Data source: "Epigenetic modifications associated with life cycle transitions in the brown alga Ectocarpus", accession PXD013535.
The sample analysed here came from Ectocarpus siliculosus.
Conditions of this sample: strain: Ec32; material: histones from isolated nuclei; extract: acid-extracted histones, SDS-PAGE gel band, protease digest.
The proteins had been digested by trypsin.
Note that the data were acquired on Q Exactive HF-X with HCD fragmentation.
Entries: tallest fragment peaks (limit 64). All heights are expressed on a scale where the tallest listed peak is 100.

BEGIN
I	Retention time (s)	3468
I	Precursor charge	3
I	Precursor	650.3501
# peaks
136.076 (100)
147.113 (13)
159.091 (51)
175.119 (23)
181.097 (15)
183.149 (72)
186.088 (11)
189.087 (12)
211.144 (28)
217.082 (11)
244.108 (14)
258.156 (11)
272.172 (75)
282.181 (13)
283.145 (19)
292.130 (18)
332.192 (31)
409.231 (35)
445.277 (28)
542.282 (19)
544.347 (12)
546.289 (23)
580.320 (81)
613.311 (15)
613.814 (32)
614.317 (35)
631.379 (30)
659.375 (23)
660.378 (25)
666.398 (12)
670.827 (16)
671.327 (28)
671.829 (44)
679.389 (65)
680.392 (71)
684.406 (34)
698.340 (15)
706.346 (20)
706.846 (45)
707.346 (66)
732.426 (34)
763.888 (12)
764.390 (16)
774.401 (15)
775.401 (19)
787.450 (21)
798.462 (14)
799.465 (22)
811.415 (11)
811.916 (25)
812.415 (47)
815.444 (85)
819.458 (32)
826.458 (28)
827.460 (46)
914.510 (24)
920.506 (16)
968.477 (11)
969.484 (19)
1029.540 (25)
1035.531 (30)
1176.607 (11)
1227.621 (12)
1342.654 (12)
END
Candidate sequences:
* ILRDVSMVDTSTSVLGQK: near certain
Modifications: none; Chemical formula: C82H145N23O29S; Error: -0.7 ppm; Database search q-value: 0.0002; Measured neutral mass: 1948.028 Da; Stretches of unproven order: I1-S6, G16-Q17
Labelled peaks: b7 at 815.444, y7 at 732.426, b6 at 684.406, y8 at 819.458, y3 at 332.192, y10 at 1035.531, y6 at 631.379, y4 at 445.277, b9 at 1029.540, b8 at 914.510, a7 at 787.450, y9 at 920.506, y1 at 147.113, b6-18 at 666.398, y5 at 544.347